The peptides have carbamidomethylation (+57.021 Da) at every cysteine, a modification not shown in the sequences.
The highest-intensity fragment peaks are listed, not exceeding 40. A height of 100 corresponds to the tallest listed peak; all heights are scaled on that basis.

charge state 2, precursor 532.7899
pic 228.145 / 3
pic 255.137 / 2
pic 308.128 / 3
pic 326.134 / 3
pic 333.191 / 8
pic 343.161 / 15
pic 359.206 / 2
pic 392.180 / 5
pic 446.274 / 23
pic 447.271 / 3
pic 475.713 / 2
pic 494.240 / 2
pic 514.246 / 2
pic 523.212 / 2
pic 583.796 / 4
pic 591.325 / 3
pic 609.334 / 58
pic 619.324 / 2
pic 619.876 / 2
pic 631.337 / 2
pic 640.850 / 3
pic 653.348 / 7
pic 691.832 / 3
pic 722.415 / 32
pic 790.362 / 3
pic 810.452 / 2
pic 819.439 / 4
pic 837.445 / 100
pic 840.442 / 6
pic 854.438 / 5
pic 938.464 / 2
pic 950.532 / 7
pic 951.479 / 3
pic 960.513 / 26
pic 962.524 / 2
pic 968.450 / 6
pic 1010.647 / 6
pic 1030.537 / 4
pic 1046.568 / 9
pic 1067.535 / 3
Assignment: NLDIYLASR - confident, 99%
Theoretical neutral mass: 1063.5662 Da; Error: -0.9 ppm; Share of listed intensity explained: 68%; Source protein: Porin (SAMN05444388_101124, A0A1M5FVJ1); Location: 124-132; Precursor neutral mass: 1063.565 Da; Peptide ends: one end was not made by the enzyme; Residues the ladder does not order: A7-R9
Labelled peaks:
333.191  y3
446.274  y4
609.334  y5
722.415  y6
837.445  y7
950.532  y8
343.161  b3
591.325  y5-H2O
819.439  y7-H2O
326.134  b3-NH3
392.180  int. DIY

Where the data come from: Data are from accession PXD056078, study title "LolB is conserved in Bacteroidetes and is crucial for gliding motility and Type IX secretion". Origin (species): Flavobacterium johnsoniae. The protein sample was treated with trypsin for digestion. Acquired on timsTOF Pro.